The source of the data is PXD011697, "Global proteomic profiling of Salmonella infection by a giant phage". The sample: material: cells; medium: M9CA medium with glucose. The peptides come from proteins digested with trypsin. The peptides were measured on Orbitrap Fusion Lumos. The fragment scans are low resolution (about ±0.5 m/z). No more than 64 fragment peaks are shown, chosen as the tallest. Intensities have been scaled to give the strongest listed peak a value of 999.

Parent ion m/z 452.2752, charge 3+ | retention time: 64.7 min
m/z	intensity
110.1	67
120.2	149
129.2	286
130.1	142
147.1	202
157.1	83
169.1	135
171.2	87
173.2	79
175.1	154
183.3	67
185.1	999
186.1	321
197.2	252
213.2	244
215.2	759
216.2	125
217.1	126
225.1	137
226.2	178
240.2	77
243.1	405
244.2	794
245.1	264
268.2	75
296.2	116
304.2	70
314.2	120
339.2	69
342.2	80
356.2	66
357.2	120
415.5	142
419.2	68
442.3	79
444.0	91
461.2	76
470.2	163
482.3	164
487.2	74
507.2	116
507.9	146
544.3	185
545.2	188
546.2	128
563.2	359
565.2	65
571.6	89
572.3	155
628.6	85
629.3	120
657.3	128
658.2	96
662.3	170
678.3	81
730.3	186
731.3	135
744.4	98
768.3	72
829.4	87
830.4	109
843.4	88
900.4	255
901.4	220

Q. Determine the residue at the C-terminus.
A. Lysine, K.

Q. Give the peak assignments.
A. y(1) at 147.1, y(2) at 244.2, y(3) at 357.2, y(5) at 545.2, y(6) at 730.3, y(7) at 829.4, y(7) 2+ at 415.5, y(8) at 900.4, y(9) 2+ at 507.2, y(10) 2+ at 572.3, y(11) 2+ at 628.6, b(2) at 213.2, b(3) at 342.2, y(1)-H2O at 129.2, y(2)-H2O at 226.2, y(3)-H2O at 339.2, y(4)-H2O at 470.2, b(6)-H2O 2+ at 304.2, a(2) at 185.1, a(3) at 314.2

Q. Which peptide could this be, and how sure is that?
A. VIEIAVK[+57.0215]GMLPK (90%)